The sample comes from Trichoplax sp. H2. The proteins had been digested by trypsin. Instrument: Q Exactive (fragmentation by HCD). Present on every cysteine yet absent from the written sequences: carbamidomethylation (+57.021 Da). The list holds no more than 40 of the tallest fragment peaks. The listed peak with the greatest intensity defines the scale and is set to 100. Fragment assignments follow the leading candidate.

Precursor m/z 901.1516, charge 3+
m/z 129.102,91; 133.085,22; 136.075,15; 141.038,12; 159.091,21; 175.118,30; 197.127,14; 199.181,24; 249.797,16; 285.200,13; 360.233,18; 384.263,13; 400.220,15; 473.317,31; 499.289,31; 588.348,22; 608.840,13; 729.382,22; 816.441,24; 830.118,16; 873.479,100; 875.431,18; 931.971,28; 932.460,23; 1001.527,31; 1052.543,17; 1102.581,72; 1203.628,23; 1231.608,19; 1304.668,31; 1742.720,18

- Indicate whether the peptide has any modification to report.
  Nope.

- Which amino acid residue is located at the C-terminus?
  The residue is arginine (R).

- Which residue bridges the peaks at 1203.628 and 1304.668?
  Gap of 101.040 observed, consistent with residue mass 101.048 for threonine (T).

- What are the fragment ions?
  175.12 [y1]; 360.23 [y3]; 473.32 [y4]; 588.35 [y5]; 873.48 [y8]; 1001.53 [y9]; 1102.58 [y10]; 1203.63 [y11]; 1304.67 [y12]; 875.43 [y17++]; 931.97 [y18++]; 1052.54 [y20++]; 400.22 [b4]; 499.29 [b5]; 285.20 [y2-H2O]

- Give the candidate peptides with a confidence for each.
  VDKGVVQLLGTSAETTTQGLDDLGKR
Posterior probability: 0.99

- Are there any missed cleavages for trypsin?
  Yes, 2; the enzyme did not cut after K3 and K25.